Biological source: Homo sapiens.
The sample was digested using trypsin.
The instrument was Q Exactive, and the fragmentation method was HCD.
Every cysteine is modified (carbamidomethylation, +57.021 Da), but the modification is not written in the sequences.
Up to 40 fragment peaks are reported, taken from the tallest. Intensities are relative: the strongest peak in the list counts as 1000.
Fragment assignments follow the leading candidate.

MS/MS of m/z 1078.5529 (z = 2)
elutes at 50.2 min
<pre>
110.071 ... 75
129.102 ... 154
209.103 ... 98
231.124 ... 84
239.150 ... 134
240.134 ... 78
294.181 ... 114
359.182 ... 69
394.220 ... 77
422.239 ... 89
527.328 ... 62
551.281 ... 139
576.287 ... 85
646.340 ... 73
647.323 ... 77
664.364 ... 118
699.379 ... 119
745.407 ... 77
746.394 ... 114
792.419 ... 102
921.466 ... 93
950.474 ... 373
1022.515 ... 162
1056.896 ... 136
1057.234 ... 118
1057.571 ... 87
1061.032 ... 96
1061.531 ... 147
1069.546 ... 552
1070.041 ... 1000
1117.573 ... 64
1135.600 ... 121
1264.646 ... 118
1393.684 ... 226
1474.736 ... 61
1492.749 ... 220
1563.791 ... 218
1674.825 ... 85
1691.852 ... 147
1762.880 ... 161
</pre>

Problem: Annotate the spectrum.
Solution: y(2) (294.181) | y(3) (422.239) | y(4) (551.281) | y(6) (792.419) | y(7) (921.466) | y(8) (1022.515) | y(9) (1135.600) | y(10) (1264.646) | y(11) (1393.684) | y(13) (1563.791) | y(14) (1691.852) | y(15) (1762.880) | y(16)^2+ (950.474) | b(3) (394.220) | b(13) (1492.749) | y(1)-H2O (129.102) | y(14)-NH3 (1674.825) | b(2)-H2O (239.150) | b(2)-NH3 (240.134) | b(5)-NH3 (576.287) | b(6)-H2O (646.340) | b(6)-NH3 (647.323) | b(7)-H2O (745.407) | b(7)-NH3 (746.394) | b(10)-NH3 (1117.573) | b(13)-H2O (1474.736) | p-H2O^2+ (1069.546) | p-NH3^2+ (1070.041) | int(HA) (209.103) | imm H (110.071)

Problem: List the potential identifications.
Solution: QKHAQAVEELTEQLEQFK, probability 99%